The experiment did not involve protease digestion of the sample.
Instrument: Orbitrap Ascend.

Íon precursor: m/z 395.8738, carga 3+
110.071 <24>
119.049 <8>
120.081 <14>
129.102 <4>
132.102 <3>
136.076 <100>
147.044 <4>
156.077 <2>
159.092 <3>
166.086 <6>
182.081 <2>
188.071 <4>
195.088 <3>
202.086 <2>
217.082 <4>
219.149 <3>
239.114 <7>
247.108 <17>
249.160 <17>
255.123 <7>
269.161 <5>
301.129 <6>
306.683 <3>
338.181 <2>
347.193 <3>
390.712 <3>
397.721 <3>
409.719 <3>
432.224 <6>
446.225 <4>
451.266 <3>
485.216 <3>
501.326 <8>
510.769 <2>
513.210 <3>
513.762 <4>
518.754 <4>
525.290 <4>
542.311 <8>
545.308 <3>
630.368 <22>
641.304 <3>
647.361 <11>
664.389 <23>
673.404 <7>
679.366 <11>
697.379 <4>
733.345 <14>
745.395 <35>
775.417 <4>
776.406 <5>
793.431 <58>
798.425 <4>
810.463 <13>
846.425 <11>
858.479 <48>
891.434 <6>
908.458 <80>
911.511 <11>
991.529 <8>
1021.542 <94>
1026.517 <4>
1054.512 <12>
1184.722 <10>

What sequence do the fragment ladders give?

The precursor's neutral mass is 1184.600 Da, given m/z 395.8738 and charge 3+.

Here is the y series, read from the C-terminus and starting from water plus a proton (19.018):
y1 132.102: +113.084 = L/I
y2 269.161: +137.059 = H
y3 432.224: +163.063 = Y
y4 545.308: +113.084 = L/I
y5 673.404: +128.096 = K
y6 810.463: +137.059 = H
y7 911.511: +101.048 = T
From the last y ion up to MH+: 274.10 = an unread stretch

For the b series, read from the N-terminus and start from a proton (1.007):
b ion 513.210: +512.203 = an unread stretch
b ion 641.304: +128.094 = K
b ion 1054.512: +413.208 = an unread stretch
Subtracting water and the last b ion from MH+: 113.08 = L/I

So far the sequence reads {274.10}THKLYHL, with masses in place of the unread parts. Leu and Ile weigh the same, so both are written L.

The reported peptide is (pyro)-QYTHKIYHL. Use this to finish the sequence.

274.10: (pyro)-QY, 274.095 by calculation
Whole peptide: calculated 1184.598 Da, measured 1184.600.

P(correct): 99%
Peak annotations:
* 110.071 = H immonium
* 132.102 = y1
* 136.076 = Y immonium
* 247.108 = a2
* 269.161 = y2
* 432.224 = y3
* 485.216 = a4
* 513.210 = b4
* 518.754 = b8-H2O 2+
* 542.311 = int HKIY
* 545.308 = y4
* 641.304 = b5
* 673.404 = y5
* 793.431 = y6-NH3
* 810.463 = y6
* 911.511 = y7
* 1026.517 = a8
* 1054.512 = b8